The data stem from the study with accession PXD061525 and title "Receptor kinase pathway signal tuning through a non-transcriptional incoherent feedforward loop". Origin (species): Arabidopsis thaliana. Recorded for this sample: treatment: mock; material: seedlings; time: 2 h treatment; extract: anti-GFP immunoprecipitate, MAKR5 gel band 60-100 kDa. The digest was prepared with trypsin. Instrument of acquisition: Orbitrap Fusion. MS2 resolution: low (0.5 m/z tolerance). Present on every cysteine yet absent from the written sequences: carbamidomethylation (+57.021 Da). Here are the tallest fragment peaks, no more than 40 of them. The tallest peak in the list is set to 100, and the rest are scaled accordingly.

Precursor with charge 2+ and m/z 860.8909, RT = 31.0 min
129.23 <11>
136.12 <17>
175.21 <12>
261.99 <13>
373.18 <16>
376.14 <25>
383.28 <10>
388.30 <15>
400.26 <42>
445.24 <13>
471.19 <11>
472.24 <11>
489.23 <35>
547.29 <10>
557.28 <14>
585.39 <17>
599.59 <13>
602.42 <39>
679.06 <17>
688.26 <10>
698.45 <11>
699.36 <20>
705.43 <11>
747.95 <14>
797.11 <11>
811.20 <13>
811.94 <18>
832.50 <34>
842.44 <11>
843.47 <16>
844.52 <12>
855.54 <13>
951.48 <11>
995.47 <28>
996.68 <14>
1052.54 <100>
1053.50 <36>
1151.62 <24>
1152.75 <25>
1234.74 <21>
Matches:
* ATSYM[Oxidation]VGYGNNFPQR (99%)
Elemental formula: C75H109N21O24S
Theoretical neutral mass: 1719.7675 Da
Precursor mass error: -0.1 ppm
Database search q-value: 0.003
Measured neutral mass: 1719.767 Da
Interpreted peaks:
129.23 <11> "?"
136.12 <17> "imm Y"
175.21 <12> "y_1"
261.99 <13> "?"
373.18 <16> "?"
376.14 <25> "?"
383.28 <10> "y_3-NH3"
388.30 <15> "?"
400.26 <42> "y_3"
445.24 <13> "?"
471.19 <11> "?"
472.24 <11> "?"
489.23 <35> "?"
547.29 <10> "y_4"
557.28 <14> "?"
585.39 <17> "?"
599.59 <13> "?"
602.42 <39> "?"
679.06 <17> "?"
688.26 <10> "?"
698.45 <11> "?"
699.36 <20> "?"
705.43 <11> "?"
747.95 <14> "?"
797.11 <11> "?"
811.20 <13> "?"
811.94 <18> "?"
832.50 <34> "y_7"
842.44 <11> "?"
843.47 <16> "?"
844.52 <12> "?"
855.54 <13> "?"
951.48 <11> "?"
995.47 <28> "y_8"
996.68 <14> "?"
1052.54 <100> "y_9"
1053.50 <36> "y_9 M+1"
1151.62 <24> "y_10"
1152.75 <25> "?"
1234.74 <21> "?"